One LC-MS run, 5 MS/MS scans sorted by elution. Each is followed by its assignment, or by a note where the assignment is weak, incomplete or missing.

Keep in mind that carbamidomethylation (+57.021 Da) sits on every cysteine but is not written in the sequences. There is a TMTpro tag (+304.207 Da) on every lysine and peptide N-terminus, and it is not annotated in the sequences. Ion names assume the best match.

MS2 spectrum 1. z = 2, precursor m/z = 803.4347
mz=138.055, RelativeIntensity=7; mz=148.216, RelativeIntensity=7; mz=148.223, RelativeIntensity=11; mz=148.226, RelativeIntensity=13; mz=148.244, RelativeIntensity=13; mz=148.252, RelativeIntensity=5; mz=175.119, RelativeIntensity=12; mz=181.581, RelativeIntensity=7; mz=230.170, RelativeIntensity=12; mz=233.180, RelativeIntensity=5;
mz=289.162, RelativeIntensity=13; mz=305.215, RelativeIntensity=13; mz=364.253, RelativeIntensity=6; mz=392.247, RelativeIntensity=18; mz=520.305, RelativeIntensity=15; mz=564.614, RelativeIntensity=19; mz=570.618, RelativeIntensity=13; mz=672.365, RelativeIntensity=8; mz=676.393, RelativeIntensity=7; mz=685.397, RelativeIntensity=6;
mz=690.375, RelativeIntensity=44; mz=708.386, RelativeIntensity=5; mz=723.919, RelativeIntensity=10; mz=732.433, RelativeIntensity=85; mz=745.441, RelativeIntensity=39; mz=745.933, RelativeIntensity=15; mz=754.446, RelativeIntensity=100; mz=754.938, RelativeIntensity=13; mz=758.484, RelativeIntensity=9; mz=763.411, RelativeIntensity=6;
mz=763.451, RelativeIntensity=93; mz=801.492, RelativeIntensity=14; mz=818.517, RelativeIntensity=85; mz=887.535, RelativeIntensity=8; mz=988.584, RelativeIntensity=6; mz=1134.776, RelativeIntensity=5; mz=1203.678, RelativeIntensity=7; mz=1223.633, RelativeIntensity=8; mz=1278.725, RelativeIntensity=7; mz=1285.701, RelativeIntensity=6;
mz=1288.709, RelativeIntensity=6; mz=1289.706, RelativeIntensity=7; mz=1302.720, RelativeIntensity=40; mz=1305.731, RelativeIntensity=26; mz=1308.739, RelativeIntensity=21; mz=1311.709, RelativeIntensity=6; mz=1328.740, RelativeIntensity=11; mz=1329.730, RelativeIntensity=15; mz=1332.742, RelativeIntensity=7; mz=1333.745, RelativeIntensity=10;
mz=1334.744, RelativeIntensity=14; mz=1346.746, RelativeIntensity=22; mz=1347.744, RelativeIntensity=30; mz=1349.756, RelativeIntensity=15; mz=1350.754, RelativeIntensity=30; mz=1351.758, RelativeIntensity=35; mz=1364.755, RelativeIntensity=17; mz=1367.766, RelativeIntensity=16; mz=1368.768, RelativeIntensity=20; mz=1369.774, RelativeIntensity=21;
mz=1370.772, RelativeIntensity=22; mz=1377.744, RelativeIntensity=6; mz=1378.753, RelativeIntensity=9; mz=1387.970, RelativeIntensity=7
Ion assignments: 175.119 y1, 289.162 y3, 305.215 whole tag, 364.253 a1, 392.247 b1, 520.305 b2, 690.375 b4-H3PO4, 754.446 precursor-H3PO4(2+), 801.492 y5-NH3, 818.517 y5, 887.535 y6-H3PO4, 988.584 y7-H3PO4
Rank 1: SQTS[Phospho]PKGGR, 0.98
Formula: C52[13C]14H115N16[15N]4O23P | Theoretical neutral mass: 1604.8533 Da | Intensity explained: 28% | Stretches of unproven order: T3-S4, P5-K6

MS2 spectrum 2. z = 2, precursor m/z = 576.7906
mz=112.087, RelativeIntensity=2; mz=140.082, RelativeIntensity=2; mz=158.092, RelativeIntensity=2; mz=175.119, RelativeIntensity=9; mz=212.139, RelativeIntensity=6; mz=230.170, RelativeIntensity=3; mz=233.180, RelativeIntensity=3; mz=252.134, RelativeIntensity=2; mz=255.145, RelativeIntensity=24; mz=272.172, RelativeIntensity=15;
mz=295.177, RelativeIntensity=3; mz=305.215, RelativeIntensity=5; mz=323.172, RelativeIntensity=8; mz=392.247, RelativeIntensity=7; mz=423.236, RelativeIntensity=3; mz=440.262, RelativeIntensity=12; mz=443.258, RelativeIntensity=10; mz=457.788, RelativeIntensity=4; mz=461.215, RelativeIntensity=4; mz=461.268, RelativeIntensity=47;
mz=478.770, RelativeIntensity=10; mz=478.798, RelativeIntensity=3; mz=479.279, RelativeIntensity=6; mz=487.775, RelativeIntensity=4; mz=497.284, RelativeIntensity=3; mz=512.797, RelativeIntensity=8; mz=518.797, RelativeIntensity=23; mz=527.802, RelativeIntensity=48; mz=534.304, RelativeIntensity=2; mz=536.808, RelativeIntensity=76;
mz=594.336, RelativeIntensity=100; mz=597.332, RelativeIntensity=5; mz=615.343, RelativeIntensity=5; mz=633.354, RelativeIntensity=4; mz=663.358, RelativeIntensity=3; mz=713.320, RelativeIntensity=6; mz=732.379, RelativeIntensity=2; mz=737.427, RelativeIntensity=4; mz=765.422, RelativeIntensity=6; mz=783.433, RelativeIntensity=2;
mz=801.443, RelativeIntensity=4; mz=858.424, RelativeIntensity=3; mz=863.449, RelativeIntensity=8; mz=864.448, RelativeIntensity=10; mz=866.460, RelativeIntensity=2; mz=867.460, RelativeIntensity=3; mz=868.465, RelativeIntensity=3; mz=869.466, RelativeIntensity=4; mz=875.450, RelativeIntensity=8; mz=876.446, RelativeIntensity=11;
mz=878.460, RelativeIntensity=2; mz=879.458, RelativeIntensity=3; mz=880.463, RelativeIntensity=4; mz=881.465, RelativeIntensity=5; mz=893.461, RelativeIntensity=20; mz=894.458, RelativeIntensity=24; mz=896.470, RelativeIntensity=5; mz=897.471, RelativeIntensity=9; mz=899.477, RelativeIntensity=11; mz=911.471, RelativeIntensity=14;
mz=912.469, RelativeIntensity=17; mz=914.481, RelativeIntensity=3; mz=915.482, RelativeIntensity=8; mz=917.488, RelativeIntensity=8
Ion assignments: 112.087 Imm-R-NH3, 158.092 y1-NH3, 175.119 y1, 252.134 int(PGP), 255.145 y2-NH3, 272.172 y2, 305.215 whole tag, 323.172 int(PGPA), 392.247 b1, 423.236 y4-NH3, 440.262 y4, 461.268 b2-H3PO4, 497.284 y5, 527.802 precursor-H3PO4(2+), 594.336 y6, 615.343 b4-H3PO4, 663.358 y7-H3PO4, 713.320 b4, 783.433 b6-H3PO4
Rank 1: SS[Phospho]PGPAPR, 0.99
Formula: C40[13C]7H79N12[15N]2O17P | Theoretical neutral mass: 1151.5661 Da | Intensity explained: 44% | Stretches of unproven order: P5-A6

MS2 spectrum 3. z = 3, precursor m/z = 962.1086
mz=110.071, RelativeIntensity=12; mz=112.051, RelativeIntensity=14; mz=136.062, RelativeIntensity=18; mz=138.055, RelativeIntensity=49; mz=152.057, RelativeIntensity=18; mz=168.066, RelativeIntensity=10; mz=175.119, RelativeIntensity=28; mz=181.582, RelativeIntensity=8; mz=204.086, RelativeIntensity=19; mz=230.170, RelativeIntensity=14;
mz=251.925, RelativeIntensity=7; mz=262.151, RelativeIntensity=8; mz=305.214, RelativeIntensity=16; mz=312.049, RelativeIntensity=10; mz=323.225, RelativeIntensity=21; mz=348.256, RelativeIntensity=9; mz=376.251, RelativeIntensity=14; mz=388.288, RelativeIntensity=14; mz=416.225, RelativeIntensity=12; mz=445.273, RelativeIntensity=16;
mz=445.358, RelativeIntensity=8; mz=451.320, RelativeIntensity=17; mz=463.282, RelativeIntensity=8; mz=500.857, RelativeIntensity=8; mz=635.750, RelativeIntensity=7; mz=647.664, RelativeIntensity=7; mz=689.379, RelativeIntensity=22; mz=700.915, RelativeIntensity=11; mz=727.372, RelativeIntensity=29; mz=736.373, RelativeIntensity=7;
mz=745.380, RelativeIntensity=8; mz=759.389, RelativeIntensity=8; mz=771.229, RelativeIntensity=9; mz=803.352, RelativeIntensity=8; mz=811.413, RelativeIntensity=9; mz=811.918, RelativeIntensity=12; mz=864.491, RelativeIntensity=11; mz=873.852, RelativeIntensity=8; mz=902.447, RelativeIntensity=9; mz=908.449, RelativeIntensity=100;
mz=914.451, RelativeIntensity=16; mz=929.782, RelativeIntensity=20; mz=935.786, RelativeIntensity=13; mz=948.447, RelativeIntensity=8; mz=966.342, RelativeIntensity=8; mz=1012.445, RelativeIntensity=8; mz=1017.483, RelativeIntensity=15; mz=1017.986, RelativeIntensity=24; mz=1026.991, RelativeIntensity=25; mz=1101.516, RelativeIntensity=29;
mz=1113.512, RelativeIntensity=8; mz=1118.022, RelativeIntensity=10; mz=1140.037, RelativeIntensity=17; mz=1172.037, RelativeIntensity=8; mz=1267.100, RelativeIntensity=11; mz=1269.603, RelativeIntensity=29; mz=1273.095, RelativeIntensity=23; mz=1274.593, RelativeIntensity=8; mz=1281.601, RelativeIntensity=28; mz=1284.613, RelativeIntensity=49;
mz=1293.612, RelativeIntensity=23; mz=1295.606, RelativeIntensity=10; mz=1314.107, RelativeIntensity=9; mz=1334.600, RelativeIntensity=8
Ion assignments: 175.119 y1, 262.151 y2, 305.214 whole tag, 348.256 a1, 376.251 b1, 416.225 y4-CH4SO, 445.273 b2-H2O, 463.282 b2, 689.379 b4, 727.372 b11-H3PO4(2+), 811.413 b13-H3PO4(2+), 811.918 b13-H3PO4(2+) isotope, 1101.516 y11-CH4SO, 1269.603 y13-CH4SO
Rank 1: ASPEPQRENAS[Phospho]PAPGTTAEEAM[Oxidation]SR, 0.85
Formula: C108[13C]7H188N33[15N]2O47PS | Theoretical neutral mass: 2883.3031 Da | Intensity explained: 23% | Stretches of unproven order: P3-E4, P5-M22

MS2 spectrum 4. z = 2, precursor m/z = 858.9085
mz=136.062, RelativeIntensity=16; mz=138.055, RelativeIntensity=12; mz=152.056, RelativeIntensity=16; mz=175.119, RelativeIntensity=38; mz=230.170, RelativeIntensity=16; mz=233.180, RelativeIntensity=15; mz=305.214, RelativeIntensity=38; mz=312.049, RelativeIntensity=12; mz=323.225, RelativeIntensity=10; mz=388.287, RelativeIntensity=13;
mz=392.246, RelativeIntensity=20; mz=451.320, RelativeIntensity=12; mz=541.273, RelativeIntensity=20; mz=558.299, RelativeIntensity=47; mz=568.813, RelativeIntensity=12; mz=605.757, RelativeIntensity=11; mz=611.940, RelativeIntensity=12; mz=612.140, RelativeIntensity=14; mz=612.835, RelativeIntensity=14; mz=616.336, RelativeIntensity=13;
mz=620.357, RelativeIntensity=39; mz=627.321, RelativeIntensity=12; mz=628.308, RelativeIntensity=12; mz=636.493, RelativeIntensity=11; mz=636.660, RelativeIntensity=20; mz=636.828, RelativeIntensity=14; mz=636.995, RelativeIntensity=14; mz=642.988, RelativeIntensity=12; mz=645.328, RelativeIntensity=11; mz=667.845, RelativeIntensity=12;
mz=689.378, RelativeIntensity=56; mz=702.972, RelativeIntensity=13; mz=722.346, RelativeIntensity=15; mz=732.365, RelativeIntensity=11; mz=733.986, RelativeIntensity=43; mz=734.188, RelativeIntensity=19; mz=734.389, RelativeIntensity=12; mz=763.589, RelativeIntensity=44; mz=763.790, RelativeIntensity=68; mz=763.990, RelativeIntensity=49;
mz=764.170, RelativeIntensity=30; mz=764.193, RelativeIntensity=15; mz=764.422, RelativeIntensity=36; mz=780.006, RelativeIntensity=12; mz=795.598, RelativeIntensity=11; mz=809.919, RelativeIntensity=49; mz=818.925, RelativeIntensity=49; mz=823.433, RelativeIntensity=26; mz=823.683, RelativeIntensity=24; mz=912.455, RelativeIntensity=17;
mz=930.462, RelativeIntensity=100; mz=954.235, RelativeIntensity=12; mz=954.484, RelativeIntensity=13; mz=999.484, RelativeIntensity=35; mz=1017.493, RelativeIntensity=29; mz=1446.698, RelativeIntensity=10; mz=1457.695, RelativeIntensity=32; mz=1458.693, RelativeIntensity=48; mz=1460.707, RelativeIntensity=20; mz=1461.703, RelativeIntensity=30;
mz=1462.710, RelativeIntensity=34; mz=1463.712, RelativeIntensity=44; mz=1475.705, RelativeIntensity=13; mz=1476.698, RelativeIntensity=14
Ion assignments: 175.119 y1, 305.214 whole tag, 392.246 b1, 541.273 y6-NH3, 558.299 y6, 620.357 b3, 627.321 y7-H2O, 628.308 y7-NH3, 645.328 y7, 689.378 b4-H3PO4, 732.365 y8, 809.919 precursor-H3PO4(2+), 912.455 y10-H2O, 930.462 y10, 999.484 y11-H3PO4
Rank 1: SLDS[Phospho]PTSSPGAGTR, 0.99
Formula: C61[13C]7H115N18[15N]2O29P | Theoretical neutral mass: 1715.8052 Da | Intensity explained: 33% | Stretches of unproven order: L2-D3, P5-T6, P9-T13

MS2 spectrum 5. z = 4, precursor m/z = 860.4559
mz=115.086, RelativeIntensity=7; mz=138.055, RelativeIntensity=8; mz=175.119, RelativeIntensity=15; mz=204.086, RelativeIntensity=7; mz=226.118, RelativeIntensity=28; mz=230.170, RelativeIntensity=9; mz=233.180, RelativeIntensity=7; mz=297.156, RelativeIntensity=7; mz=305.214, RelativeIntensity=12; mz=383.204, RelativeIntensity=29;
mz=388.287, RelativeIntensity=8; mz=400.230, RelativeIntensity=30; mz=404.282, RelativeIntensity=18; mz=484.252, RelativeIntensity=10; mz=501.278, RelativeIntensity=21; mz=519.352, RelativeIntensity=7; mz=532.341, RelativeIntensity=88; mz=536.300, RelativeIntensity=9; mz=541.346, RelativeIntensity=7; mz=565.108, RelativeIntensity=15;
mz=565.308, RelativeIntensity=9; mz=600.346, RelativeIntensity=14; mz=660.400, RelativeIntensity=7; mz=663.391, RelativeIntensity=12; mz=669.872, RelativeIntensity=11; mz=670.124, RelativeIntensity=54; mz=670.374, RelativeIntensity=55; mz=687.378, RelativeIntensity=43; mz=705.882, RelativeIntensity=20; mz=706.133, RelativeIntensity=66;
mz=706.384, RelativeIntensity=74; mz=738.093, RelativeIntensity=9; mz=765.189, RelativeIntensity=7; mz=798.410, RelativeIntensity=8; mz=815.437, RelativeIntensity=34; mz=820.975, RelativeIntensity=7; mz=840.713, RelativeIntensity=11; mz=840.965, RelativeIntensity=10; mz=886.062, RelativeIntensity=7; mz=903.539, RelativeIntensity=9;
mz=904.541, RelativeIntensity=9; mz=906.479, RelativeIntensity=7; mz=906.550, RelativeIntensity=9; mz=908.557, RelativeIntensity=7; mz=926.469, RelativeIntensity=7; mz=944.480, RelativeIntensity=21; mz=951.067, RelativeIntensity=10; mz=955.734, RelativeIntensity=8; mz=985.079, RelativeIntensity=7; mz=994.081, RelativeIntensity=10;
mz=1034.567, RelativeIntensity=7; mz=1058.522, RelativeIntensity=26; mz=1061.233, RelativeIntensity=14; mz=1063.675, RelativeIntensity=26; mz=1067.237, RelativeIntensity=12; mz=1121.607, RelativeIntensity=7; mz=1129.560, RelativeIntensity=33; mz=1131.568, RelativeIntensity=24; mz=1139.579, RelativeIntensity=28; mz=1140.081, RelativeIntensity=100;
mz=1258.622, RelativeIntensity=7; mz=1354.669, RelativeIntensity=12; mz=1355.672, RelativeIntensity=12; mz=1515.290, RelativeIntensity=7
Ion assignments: 175.119 y1, 226.118 int(PQ), 297.156 int(PQA), 305.214 whole tag, 383.204 y3-NH3, 400.230 y3, 404.282 b1, 484.252 y4-NH3, 501.278 y4, 532.341 b5-H3PO4(2+), 600.346 y5, 669.872 b7-NH3(2+), 687.378 y6, 798.410 y7-NH3, 815.437 y7, 926.469 y8-H2O, 944.480 y8, 994.081 b14-H3PO4(2+), 1034.567 b14-NH3(2+), 1058.522 y9, 1063.675 b5-H3PO4, 1129.560 y10, 1139.579 y21(2+), 1354.669 y12, 1355.672 y12 isotope
Rank 1: VKSGT[Phospho]PPRQGSITSPQANEQSVTPQR, 0.65; else VKS[Phospho]GTPPRQGSITSPQANEQSVTPQR, 0.20; else VKSGTPPRQGSITS[Phospho]PQANEQSVTPQR, 0.05

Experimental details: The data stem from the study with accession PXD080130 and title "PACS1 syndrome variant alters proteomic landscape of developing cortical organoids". Taxonomy: Homo sapiens. Conditions of this sample: material: cortical organoids. The digestion used trypsin. These are HCD spectra acquired on Orbitrap Fusion Lumos.